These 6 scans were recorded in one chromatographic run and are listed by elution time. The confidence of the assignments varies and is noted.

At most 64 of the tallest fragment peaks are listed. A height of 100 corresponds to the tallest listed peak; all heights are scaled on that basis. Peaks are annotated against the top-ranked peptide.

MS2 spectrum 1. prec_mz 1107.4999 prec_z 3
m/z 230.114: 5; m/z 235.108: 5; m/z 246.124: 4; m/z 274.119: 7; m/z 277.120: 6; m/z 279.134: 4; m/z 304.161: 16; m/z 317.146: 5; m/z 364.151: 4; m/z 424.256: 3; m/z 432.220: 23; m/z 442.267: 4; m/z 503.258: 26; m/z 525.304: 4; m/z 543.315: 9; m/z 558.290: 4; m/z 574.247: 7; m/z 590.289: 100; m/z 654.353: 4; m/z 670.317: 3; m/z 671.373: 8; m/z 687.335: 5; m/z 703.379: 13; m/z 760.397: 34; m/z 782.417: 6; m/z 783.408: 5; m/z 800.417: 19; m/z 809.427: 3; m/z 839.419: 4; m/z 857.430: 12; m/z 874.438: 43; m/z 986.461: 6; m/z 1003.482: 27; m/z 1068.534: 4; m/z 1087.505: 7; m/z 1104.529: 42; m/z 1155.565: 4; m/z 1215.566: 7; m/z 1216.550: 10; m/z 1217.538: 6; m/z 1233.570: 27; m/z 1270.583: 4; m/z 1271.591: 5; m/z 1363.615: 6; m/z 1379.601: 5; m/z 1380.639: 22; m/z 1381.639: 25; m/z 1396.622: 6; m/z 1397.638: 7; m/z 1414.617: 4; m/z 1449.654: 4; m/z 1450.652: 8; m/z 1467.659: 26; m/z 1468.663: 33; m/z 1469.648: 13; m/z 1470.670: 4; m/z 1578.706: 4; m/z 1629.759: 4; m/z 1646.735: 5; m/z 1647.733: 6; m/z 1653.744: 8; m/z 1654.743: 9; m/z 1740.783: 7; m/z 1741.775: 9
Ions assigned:
304.16,y2
432.22,y3
503.26,y4
590.29,y5
703.38,y6
760.40,y7
874.44,y8
1003.48,y9
1104.53,y10
1233.57,y11
1380.64,y12
1467.66,y13
1653.74,y14
1740.78,y15
442.27,b4
543.32,b5
671.37,b6
800.42,b7
857.43,b8
1068.53,b10
1155.57,b11
1270.58,b12
986.46,y9-NH3
1087.51,y10-NH3
1215.57,y11-H2O
1216.55,y11-NH3
1363.62,y12-NH3
1449.65,y13-H2O
1450.65,y13-NH3
424.26,b4-H2O
525.30,b5-H2O
654.35,b6-NH3
839.42,b8-H2O
1396.62,b14-H2O
1646.74,b16-H2O
1647.73,b16-NH3
230.11,QT internal
235.11,SF internal
246.12,SW-CO internal
274.12,SW internal
277.12,FE internal
317.15,SQT internal
364.15,SFE internal
1271.59,b12+i
1381.64,y12+i
1468.66,y13+i
1654.74,y14+i
1741.78,y15+i
Top candidate: IISQTQEGPNSDGSYSWSFETENGISAQER via the M+3 peak, 0.99
Share of listed intensity explained: 89%; Backbone bonds with an ion: 22 of 29; Neutral mass: 3319.478 Da (M+3 peak); Residues whose order the peaks leave open: I1-Q4, P9-N10, G13-Y15, E29-R30

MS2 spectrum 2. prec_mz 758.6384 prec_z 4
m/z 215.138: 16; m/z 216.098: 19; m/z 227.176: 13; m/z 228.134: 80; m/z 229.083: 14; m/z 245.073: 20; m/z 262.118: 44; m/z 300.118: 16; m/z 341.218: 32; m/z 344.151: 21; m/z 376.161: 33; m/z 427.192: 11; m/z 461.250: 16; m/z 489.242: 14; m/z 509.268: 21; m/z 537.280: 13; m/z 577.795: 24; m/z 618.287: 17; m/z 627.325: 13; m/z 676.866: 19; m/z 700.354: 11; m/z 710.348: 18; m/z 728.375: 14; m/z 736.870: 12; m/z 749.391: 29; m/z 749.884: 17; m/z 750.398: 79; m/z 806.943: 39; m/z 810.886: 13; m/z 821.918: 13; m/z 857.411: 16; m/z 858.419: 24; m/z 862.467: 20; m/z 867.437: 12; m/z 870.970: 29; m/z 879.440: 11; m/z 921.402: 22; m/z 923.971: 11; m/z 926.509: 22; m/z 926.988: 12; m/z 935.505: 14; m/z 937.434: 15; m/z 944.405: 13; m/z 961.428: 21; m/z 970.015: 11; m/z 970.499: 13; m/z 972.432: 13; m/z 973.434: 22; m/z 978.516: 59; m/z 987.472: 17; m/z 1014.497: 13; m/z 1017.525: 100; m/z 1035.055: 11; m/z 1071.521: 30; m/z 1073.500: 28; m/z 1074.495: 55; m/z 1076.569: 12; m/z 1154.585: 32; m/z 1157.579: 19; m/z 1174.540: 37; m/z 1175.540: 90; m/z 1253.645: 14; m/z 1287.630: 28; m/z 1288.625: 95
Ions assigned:
537.28,y4
1017.53,y8
509.27,y8²⁺
1154.59,y9
577.80,y9²⁺
1253.65,y10
627.33,y10²⁺
676.87,y11²⁺
750.40,y12²⁺
806.94,y13²⁺
870.97,y14²⁺
978.52,y16²⁺
1035.06,y17²⁺
262.12,b2
376.16,b3
489.24,b4
618.29,b5
961.43,b8
862.47,y14-NH3²⁺
944.41,b8-NH3
461.25,a4
216.10,SQ internal
228.13,NI internal
Top candidate: FNNIEVDEISQQIFVVHPVFHAYQR via the M+2 peak, 0.99
Share of listed intensity explained: 44%; Backbone bonds with an ion: 14 of 24; Neutral mass: 3030.524 Da (M+2 peak); Residues whose order the peaks leave open: F1-N2, V6-E8, S10-Q11, P18-H21, A22-R25

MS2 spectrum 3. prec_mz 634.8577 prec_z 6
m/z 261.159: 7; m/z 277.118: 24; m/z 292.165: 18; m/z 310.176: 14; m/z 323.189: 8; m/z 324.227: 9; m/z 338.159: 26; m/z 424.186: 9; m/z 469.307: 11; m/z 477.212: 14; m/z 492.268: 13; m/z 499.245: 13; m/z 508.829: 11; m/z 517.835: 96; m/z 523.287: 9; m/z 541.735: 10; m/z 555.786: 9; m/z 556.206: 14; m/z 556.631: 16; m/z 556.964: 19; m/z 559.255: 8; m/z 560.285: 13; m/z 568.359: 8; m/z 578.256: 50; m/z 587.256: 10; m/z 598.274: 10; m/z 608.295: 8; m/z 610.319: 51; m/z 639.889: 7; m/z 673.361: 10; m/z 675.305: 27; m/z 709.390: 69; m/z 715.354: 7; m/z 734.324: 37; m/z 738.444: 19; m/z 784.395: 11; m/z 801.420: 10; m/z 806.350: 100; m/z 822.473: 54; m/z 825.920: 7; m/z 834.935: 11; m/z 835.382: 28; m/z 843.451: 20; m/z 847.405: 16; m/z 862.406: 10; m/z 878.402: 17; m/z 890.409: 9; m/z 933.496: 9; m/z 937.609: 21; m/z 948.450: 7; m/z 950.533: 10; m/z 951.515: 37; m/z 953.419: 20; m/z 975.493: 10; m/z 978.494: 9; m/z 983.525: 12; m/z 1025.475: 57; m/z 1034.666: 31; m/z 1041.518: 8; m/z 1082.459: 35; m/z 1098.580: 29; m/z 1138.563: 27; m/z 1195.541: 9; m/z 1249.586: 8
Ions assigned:
937.61,y8
469.31,y8²⁺
1034.67,y9
517.84,y9²⁺
568.36,y10²⁺
560.29,b5
673.36,b6
801.42,b8
508.83,y9-H2O²⁺
784.40,b8-NH3
983.53,b10-H2O
Top candidate: VFAQNIAGISVPSSASNSVEIKDPLAATPPEIIKPLK via the M+2 peak, 0.60
Neutral mass: 3803.103 Da (M+2 peak)

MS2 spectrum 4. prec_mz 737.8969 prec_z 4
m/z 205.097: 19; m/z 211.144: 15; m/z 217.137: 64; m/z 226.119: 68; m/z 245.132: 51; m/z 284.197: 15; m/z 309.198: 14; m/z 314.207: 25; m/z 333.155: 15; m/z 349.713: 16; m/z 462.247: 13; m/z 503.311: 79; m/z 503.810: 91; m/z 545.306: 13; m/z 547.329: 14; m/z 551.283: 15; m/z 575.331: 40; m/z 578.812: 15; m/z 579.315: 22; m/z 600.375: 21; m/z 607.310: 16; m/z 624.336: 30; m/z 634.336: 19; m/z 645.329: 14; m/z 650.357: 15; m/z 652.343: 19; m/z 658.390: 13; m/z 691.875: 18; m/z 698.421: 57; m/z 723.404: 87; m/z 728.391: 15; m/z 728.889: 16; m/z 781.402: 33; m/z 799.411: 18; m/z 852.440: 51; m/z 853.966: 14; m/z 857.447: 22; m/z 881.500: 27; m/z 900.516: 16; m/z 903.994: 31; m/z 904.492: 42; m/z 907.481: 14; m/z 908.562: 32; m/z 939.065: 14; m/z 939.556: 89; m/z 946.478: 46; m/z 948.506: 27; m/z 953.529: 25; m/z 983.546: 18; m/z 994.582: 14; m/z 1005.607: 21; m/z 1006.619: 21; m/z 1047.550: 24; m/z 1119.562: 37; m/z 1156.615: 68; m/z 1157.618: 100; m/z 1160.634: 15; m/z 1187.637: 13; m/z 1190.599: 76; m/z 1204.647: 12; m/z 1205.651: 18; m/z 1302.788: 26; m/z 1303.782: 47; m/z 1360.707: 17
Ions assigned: nothing assigned
Top candidate: unidentified
Neutral mass: 2947.558 Da

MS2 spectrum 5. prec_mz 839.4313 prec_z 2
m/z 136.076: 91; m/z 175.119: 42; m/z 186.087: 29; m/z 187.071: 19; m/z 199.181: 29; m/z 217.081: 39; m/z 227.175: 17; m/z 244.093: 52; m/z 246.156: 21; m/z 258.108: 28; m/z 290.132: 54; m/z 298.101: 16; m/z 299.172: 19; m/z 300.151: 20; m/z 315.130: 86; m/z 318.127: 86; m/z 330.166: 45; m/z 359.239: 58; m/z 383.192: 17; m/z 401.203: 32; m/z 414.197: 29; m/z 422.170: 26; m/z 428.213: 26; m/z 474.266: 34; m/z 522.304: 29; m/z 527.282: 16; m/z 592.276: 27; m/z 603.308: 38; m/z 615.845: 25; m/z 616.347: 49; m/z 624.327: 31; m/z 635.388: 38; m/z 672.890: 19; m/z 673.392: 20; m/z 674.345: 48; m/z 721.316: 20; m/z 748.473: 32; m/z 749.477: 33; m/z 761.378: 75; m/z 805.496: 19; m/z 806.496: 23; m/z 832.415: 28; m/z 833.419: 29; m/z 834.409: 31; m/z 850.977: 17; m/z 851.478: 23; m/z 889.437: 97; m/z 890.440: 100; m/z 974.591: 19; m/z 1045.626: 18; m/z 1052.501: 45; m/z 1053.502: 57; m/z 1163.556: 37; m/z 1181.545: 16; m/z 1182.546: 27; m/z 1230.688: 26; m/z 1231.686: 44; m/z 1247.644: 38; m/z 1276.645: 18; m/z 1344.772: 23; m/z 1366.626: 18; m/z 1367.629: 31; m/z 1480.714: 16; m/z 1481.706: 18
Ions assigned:
422.17,y3
592.28,y5
721.32,y6
834.41,y7
1163.56,y10
1276.65,y11
674.35,y12²⁺
217.08,b2
330.17,b3
401.20,b4
383.19,b4-H2O
Top candidate: SELALSELIEGIC[+57.0215]DK via the M+1 peak, 0.90
Share of listed intensity explained: 15%; Backbone bonds with an ion: 8 of 14; Neutral mass: 1676.848 Da (M+1 peak); Residues whose order the peaks leave open: S1-E2, S6-L8, G11-I12, C13-K15

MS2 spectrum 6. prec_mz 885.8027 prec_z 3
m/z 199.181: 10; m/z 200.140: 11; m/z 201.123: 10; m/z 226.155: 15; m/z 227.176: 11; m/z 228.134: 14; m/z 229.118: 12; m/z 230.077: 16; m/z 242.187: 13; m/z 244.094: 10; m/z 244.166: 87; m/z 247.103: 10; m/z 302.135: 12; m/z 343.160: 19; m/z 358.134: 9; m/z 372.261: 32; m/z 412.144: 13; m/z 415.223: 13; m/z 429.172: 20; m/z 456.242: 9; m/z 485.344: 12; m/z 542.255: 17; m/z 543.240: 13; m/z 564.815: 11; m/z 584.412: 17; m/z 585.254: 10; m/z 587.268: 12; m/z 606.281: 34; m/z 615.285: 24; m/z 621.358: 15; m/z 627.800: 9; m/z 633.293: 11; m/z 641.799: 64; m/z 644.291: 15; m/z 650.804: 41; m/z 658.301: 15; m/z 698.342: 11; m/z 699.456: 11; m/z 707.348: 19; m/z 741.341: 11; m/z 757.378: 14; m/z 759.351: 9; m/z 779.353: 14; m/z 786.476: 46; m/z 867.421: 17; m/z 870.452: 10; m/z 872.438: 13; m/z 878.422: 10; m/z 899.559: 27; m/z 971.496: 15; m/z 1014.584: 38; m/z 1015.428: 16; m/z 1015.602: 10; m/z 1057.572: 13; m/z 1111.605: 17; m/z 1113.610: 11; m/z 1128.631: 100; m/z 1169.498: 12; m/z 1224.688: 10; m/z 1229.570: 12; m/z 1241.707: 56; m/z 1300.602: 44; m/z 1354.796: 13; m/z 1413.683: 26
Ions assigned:
244.17,y2
372.26,y3
485.34,y4
584.41,y5
786.48,y7
899.56,y8
1014.58,y9
1128.63,y10
564.82,y10²⁺
1241.71,y11
621.36,y11²⁺
1354.80,y12
1113.61,y20²⁺
230.08,b3
358.13,b4
429.17,b5
542.26,b6
1015.43,b10
1229.57,b12
615.29,b12²⁺
1300.60,b13
650.80,b13²⁺
1413.68,b14
707.35,b14²⁺
878.42,b17²⁺
226.16,y2-H2O
1111.61,y10-NH3
1224.69,y11-NH3
412.14,b5-NH3
606.28,b12-H2O²⁺
641.80,b13-H2O²⁺
698.34,b14-H2O²⁺
199.18,LL-CO internal
200.14,LN-CO internal
201.12,LS internal
227.18,LL internal
228.13,LN internal
229.12,ID internal
242.19,LK internal
244.09,DQ internal
302.14,SDV internal
343.16,LND internal
456.24,LLND internal
Top candidate: GGDQAIDKDDLTALLNDLSDVLKPK via the M+1 peak, 0.99
Share of listed intensity explained: 80%; Backbone bonds with an ion: 16 of 24; Neutral mass: 2654.386 Da (M+1 peak); Residues whose order the peaks leave open: G1-D3, D7-D10, L11-T12, S19-D20, P24-K25

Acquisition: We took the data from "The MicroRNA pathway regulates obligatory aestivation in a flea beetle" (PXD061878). Species: Psylliodes chrysocephalus. Whole bodies of four females pooled, urea/thiourea extraction, chloroform/methanol precipitation, trypsin digestion in RapiGest, C18 StageTip cleanup; nano-LC reversed phase on Q Exactive HF, data-dependent top-10 HCD, label-free quantification in MaxQuant. Cleavage enzyme: trypsin. The peptide ions were fragmented by HCD.